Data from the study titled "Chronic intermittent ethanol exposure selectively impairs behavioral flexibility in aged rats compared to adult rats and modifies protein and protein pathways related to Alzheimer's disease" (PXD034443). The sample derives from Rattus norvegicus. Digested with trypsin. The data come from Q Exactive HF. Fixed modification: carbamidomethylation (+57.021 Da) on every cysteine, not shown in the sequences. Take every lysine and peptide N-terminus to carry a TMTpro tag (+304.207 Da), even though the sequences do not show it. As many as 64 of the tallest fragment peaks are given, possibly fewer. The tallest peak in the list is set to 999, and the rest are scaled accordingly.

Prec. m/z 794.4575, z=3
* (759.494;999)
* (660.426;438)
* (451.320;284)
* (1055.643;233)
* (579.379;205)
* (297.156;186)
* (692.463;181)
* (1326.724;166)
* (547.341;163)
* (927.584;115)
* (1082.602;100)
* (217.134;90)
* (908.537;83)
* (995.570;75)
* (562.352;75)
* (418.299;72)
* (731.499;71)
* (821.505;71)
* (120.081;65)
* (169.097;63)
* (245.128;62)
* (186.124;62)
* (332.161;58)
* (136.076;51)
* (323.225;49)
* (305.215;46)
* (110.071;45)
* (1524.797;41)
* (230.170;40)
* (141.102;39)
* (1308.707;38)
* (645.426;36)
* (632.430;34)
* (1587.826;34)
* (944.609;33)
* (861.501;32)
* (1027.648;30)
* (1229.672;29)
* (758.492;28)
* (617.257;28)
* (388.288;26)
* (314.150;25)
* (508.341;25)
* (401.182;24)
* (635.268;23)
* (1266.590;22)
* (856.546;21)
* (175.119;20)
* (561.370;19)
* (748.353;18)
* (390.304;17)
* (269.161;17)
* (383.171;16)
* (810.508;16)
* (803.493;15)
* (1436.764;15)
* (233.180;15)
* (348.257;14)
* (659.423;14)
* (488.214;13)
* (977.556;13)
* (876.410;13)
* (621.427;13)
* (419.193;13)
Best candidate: LELVPAQPFSSSELQK - almost certain
Modifications: only the fixed ones
Chemical formula: C96[13C]14H179N21[15N]4O32
Theoretical neutral mass: 2380.3499 Da
Precursor error: +0.3 ppm
Explained intensity: 85%
Precursor neutral mass: 2380.351 Da
Ions assigned: imm F = 120.081; internal PA-CO = 141.102; internal PA = 169.097; internal PF-CO = 217.134; internal PF = 245.128; internal PAQ = 297.156; whole tag = 305.215; internal PFS-H2O = 314.150; internal PFS = 332.161; a1 = 390.304; b1 = 418.299; internal PFSS = 419.193; y1 = 451.320; b2 = 547.341; y2-H2O = 561.370; y2-NH3 = 562.352; y2 = 579.379; a3 = 632.430; internal PFSSSE = 635.268; b3 = 660.426; y3 = 692.463; a4 = 731.499; b4 = 759.494; y4-H2O = 803.493; y4 = 821.505; b5 = 856.546; y5 = 908.537; b6 = 927.584; y6-H2O = 977.556; y6 = 995.570; a7 = 1027.648; b7 = 1055.643; y7 = 1082.602; y8 = 1229.672; y9-H2O = 1308.707; y9 = 1326.724; y10-H2O = 1436.764